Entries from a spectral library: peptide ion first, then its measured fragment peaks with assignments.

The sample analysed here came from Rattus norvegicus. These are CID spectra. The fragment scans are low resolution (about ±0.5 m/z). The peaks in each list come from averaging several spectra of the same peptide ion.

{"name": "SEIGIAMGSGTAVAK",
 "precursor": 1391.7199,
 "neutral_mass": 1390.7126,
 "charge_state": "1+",
 "MZ": [1373.50, 1361.70, 1355.40, 1347.60, 1329.60, 1245.30, 1227.40, 1209.40, 1175.40, 1174.40, 1157.40, 1156.40, 1139.30, 1138.30, 1128.40, 1120.40, 1114.30, 1096.40, 1075.20, 1062.50, 1061.50, 1057.30, 1044.40, 1043.30, 1039.30, 1029.30, 1025.30, 1021.30, 1007.40, 1005.40, 1004.40, 986.30, 968.20, 958.30, 950.40, 944.40, 940.40, 926.30, 892.40, 874.50, 873.30, 855.30, 845.30, 841.30, 828.30, 827.30, 821.30, 810.30, 770.30, 741.30, 728.30, 710.40, 690.40, 684.30, 675.40, 657.20, 639.30, 633.40, 604.30, 586.30, 571.20, 553.20, 546.30, 526.30],
 "i": [1.00, 0.04, 0.25, 0.07, 0.04, 0.11, 0.20, 0.10, 0.47, 0.18, 0.07, 0.32, 0.04, 0.17, 0.04, 0.05, 0.04, 0.04, 0.09, 0.20, 0.05, 0.24, 0.03, 0.08, 0.19, 0.03, 0.07, 0.06, 0.03, 0.05, 0.06, 0.12, 0.10, 0.04, 0.03, 0.05, 0.05, 0.05, 0.27, 0.04, 0.04, 0.05, 0.04, 0.04, 0.05, 0.07, 0.22, 0.04, 0.04, 0.05, 0.07, 0.04, 0.21, 0.05, 0.06, 0.10, 0.05, 0.07, 0.05, 0.05, 0.04, 0.07, 0.07, 0.03],
 "ion": ["precursor-H2O", "", "", "", "", "b14", "b14-H2O", "", "y13", "b13", "b13-H2O+i", "b13-H2O", "", "", "", "", "", "", "b12", "y12", "", "b12-H2O", "", "", "", "", "", "", "", "", "", "b11-H2O", "", "", "", "", "", "", "y10", "", "", "", "", "", "", "", "y9", "", "", "", "", "", "y8", "", "", "", "", "", "", "", "", "", "", ""]}
Probability: 0.99

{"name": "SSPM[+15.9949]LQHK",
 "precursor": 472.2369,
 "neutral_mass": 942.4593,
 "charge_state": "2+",
 "MZ": [815.40, 797.30, 780.40, 769.30, 740.30, 711.40, 672.40, 650.50, 627.40, 624.90, 611.50, 599.80, 597.30, 594.30, 593.30, 532.20, 526.40, 525.30, 508.40, 507.40, 504.10, 464.40, 463.50, 462.60, 460.30, 459.60, 455.30, 454.40, 453.50, 450.40, 449.60, 448.70, 436.40, 434.20, 428.40, 426.90, 420.10, 419.10, 418.50, 417.60, 413.40, 412.30, 400.40, 399.20, 395.30, 394.30, 391.20, 390.50, 377.30, 376.20, 350.20, 336.70, 328.10, 322.20, 306.30, 284.20, 272.10, 271.40, 266.20, 249.20, 248.10, 244.20, 175.10, 147.10],
 "i": [0.17, 0.22, 0.07, 0.08, 0.07, 0.10, 0.31, 0.09, 0.07, 0.09, 0.10, 0.09, 0.07, 0.47, 0.36, 0.17, 0.10, 0.47, 0.07, 0.07, 0.07, 0.11, 1.00, 0.83, 0.10, 0.08, 0.26, 0.47, 0.25, 0.24, 0.15, 0.08, 0.07, 0.07, 0.09, 0.13, 0.13, 1.00, 0.18, 0.07, 0.15, 0.49, 0.12, 0.14, 0.42, 0.44, 0.12, 0.08, 0.16, 0.08, 0.29, 0.19, 0.17, 0.15, 0.08, 0.23, 0.41, 0.10, 0.30, 0.08, 0.16, 0.13, 0.11, 0.07],
 "ion": ["", "b7", "b7-NH3", "", "", "", "y5", "", "", "", "", "", "", "", "", "b5", "y4+i", "y4", "", "", "", "", "precursor-H2O^2", "", "", "", "", "", "", "", "", "", "", "", "", "", "b4+i", "b4", "", "", "y3+i", "y3", "", "", "", "y3-H2O", "", "", "", "", "", "y5^2", "", "", "", "y2", "b3", "", "y2-H2O", "", "", "a3", "b2", ""]}
Probability: 0.99

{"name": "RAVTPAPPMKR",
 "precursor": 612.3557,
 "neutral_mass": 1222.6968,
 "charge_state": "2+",
 "MZ": [1165.70, 1164.60, 1068.60, 1067.60, 1052.70, 1051.60, 1050.50, 1049.60, 1033.60, 1032.50, 1006.60, 1005.50, 997.50, 996.60, 922.40, 921.50, 898.50, 897.40, 893.50, 797.40, 796.50, 628.40, 606.00, 605.50, 604.60, 603.80, 600.20, 598.50, 597.30, 596.20, 595.60, 594.50, 593.20, 592.20, 591.20, 590.30, 587.10, 586.30, 583.10, 582.30, 581.60, 580.60, 579.60, 577.40, 576.40, 575.90, 574.40, 573.70, 569.40, 568.30, 560.50, 553.50, 548.10, 547.20, 534.60, 533.90, 530.50, 525.40, 454.40, 428.40, 357.20, 356.30, 355.10, 175.20],
 "i": [0.02, 0.03, 0.06, 0.11, 0.03, 0.11, 0.35, 0.67, 0.05, 0.06, 0.02, 0.04, 0.02, 0.04, 0.05, 0.06, 0.02, 0.04, 0.02, 0.05, 0.12, 0.06, 0.02, 0.05, 0.44, 1.00, 0.03, 0.02, 0.08, 0.22, 0.16, 0.16, 0.02, 0.09, 0.33, 0.50, 0.02, 0.09, 0.09, 0.19, 0.07, 0.03, 0.05, 0.03, 0.02, 0.02, 0.02, 0.04, 0.03, 0.08, 0.03, 0.04, 0.03, 0.03, 0.04, 0.02, 0.05, 0.03, 0.09, 0.03, 0.04, 0.05, 0.05, 0.06],
 "ion": ["", "", "y10+i", "y10", "", "", "b10+i", "b10", "b10-NH3+i", "b10-NH3", "", "", "y9+i", "y9", "", "b9", "", "", "a9", "y7+i", "y7", "y5", "", "", "", "", "", "", "b6+i", "b6", "", "", "", "", "", "", "", "", "", "", "", "", "", "", "", "", "", "", "", "a6", "", "", "", "", "", "", "", "", "", "b4", "", "", "", "y1"]}
Probability: 0.99